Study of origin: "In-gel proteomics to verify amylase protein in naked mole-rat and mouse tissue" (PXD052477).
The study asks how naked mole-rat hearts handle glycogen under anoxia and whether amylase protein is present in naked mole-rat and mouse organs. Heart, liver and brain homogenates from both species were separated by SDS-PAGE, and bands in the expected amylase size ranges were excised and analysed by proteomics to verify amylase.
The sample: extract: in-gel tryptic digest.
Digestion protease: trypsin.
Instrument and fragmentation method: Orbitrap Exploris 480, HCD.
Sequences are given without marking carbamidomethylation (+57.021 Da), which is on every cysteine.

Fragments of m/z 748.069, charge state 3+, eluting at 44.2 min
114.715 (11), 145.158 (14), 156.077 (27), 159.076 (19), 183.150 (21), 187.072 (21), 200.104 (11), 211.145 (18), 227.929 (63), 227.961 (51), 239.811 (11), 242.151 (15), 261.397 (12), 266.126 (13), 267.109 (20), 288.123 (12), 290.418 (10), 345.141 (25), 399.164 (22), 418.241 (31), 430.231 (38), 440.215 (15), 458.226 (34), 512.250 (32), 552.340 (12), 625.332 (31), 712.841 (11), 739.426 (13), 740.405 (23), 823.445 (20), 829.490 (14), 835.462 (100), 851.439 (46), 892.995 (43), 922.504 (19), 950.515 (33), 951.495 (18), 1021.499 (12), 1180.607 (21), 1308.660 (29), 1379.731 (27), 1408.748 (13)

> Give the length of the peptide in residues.
It has 21 residues.

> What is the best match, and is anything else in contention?
TGEGLPPRVDSAQVPLILDQH
Posterior probability: 99%

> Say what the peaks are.
156.077 y1 | 159.076 b2 | 183.150 int LP-CO | 187.072 int GE | 200.104 int AQ | 211.145 int LP | 266.126 y2-H2O | 267.109 y2-NH3 | 288.123 b3 | 345.141 b4 | 399.164 y3 | 418.241 y7²⁺ | 430.231 a5 | 440.215 b5-H2O | 458.226 b5 | 512.250 y4 | 552.340 int PLILD | 625.332 y5 | 835.462 y7 | 892.995 y16²⁺ | 922.504 b18²⁺ | 1180.607 b12 | 1308.660 b13